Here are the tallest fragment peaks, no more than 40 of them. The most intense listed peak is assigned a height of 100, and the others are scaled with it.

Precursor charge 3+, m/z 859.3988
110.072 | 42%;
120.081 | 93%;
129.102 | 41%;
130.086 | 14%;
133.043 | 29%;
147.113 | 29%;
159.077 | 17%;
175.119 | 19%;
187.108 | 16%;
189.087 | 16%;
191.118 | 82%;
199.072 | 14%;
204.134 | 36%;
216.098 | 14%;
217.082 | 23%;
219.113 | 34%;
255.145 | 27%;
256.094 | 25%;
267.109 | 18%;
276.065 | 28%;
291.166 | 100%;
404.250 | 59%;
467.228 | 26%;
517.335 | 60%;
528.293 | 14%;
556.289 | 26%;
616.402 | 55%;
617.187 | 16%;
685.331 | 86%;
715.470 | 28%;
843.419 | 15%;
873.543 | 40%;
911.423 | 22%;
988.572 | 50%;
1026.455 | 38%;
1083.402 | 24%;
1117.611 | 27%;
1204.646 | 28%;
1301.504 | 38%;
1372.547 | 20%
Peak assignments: 147.113 is y1, 204.134 is y2, 291.166 is y3, 404.250 is y4, 517.335 is y5, 616.402 is y6, 715.470 is y7, 873.543 is y9, 988.572 is y10, 1117.611 is y11, 1204.646 is y12, 219.113 is b2, 556.289 is b5, 685.331 is b6, 911.423 is b8, 1026.455 is b9, 1301.504 is b11, 1372.547 is b12, 129.102 is y1-H2O, 130.086 is y1-NH3, 187.108 is y2-NH3, 191.118 is a2, 528.293 is a5, 159.077 is int. AS, 189.087 is int. SE-CO, 199.072 is int. SE-H2O, 217.082 is int. SE, 267.109 is int. HE, 276.065 is int. DC(+57.02), 467.228 is int. SLHE, 617.187 is int. PEDC(+57.02)D, 110.072 is imm. H, 120.081 is imm. F, 133.043 is imm. C(cam)
Top candidate: AFSLHEPEDC(+57.02)DASEDGTVVLLSGK, probability 99%
Modifications: carbamidomethylation on C10; Calculated mass: 2575.1748 Da; Precursor mass error: -0.1 ppm; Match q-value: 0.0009; Neutral mass: 2575.175 Da; Order taken from the database: A1-F2, S3-H5, P7-E8, C10-D11, G16-T17

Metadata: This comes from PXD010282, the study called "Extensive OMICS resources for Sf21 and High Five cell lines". Species in the dataset: Spodoptera frugiperda and Trichoplusia ni. Digestion protease: trypsin. These are deconvoluted peaks, so an ion of higher charge, the precursor included, can appear at its 1+ m/z.